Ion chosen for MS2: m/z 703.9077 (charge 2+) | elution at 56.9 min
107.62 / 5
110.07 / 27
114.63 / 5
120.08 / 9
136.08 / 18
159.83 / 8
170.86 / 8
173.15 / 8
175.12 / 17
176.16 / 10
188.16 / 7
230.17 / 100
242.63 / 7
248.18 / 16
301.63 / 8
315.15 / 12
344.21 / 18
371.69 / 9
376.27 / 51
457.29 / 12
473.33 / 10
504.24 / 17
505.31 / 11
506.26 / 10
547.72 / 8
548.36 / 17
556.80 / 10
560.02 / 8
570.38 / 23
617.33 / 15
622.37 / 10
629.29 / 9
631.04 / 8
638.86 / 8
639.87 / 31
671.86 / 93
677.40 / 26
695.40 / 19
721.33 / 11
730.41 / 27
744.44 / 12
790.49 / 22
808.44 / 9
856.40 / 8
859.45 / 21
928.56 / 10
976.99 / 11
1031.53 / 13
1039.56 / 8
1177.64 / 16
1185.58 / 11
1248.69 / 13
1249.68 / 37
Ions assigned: cleaved tag at 230.17 | b1 at 344.21 | y1 at 376.27 | b2 at 504.24 | y3 at 548.36 | b3 at 617.33 | y4 at 677.40 | precursor-NH3++ at 695.40 | b4 at 730.41 | y5 at 790.49 | b5 at 859.45 | b7 at 1031.53
Sequence: [+229.1629]-NC[+57.0215]LLETAK[+229.1629], 0.99
Molecular formula: C55[13C]8H109N13[15N]2O18S | Theoretical neutral mass: 1405.8005 Da | Error: +0.3 ppm | Bond coverage: 6 of 7 | Observed mass: 1405.801 Da | Stretches of unproven order: T6-A7

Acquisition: Material from Felis catus was analysed. The sample: material: kidney cortex. Peptides were produced with trypsin as the protease. Acquired on Orbitrap Fusion Lumos.